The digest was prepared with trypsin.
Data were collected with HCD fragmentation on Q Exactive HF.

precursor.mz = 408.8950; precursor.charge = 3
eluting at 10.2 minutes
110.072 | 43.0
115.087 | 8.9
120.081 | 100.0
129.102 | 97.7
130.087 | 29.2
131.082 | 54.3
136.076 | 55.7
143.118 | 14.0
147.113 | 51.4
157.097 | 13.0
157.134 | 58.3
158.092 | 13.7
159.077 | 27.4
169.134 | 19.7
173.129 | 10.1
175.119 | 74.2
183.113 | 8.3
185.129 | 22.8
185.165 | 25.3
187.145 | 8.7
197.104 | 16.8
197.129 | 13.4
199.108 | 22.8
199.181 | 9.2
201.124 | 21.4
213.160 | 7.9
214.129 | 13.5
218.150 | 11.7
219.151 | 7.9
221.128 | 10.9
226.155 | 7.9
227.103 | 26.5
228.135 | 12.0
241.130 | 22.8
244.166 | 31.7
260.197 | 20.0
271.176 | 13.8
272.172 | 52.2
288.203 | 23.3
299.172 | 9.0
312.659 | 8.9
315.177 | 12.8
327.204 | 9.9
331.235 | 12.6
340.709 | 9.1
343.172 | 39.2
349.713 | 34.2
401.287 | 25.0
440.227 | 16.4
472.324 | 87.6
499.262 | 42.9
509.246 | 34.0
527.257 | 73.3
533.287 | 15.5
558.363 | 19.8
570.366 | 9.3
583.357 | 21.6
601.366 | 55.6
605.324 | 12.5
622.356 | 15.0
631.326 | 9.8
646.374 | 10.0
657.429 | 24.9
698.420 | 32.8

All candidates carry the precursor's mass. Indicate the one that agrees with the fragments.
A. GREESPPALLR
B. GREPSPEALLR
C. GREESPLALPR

B, namely GREPSPEALLR.

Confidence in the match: 0.99
Matched peaks:
mz,ion
158.092,y1-NH3+
175.119,y1+
197.104,b2-NH3+
214.129,b2+
271.176,y2-NH3+
288.203,y2+
312.659,b6++
315.177,a3+
340.709,y6-H2O++
343.172,b3+
349.713,y6++
401.287,y3+
440.227,b4+
472.324,y4+
499.262,a5+
509.246,b5-H2O+
527.257,b5+
583.357,y5-H2O+
601.366,y5+
698.420,y6+